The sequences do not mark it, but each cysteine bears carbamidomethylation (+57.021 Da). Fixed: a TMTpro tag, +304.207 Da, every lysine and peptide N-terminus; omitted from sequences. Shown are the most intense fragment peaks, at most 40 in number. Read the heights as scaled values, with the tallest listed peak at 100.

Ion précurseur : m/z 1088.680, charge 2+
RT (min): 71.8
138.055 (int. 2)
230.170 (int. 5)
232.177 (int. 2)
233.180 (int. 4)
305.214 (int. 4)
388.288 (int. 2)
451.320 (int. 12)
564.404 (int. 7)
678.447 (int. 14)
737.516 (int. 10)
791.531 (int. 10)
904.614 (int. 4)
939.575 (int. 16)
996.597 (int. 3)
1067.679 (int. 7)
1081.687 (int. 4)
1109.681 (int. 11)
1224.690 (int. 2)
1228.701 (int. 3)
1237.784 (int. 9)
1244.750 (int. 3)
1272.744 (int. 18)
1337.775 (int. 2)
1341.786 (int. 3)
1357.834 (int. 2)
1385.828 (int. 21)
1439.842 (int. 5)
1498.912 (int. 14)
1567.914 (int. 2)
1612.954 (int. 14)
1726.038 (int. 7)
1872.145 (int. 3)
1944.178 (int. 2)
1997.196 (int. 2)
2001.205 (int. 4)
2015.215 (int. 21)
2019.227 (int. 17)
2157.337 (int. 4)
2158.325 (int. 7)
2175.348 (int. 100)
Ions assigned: y1 +K = 451.32; y2 +L = 564.40; y3 +N = 678.45; y4 +I = 791.53; y5 +I = 904.61; y6 +Y = 1067.68; y8 +GI = 1237.78; y10 +SD = 1439.84; b1 +K = 737.52; b3 +SD = 939.58; b4 +G = 996.60; b5 +I = 1109.68; b6 +Y = 1272.74; b7 +I = 1385.83; b8 +I = 1498.91; b9 +N = 1612.95; b10 +L = 1726.04; a5 = 1081.69; a6 = 1244.75; a7 = 1357.83; tag ion = 305.21
Leading candidate: KSDGIYIINLK
P(correct): 0.99
Molecular formula: C82[13C]21H173N17[15N]6O26
Theoretical neutral mass: 2175.3449 Da
Matched intensity: 50%
Bonds covered: 9 of 10

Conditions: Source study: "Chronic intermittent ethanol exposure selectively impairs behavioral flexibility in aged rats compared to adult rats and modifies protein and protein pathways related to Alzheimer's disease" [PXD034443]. Derived from Rattus norvegicus. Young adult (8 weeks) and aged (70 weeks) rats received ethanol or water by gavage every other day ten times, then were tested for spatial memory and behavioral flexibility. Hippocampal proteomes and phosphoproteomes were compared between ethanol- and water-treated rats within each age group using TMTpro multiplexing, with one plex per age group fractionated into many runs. The sample: material: hippocampus; time: aged (70 weeks old at start); tmt mix: ethanol gavage and water gavage rats; fraction: 18. enzyme=trypsin. Acquired on Q Exactive HF.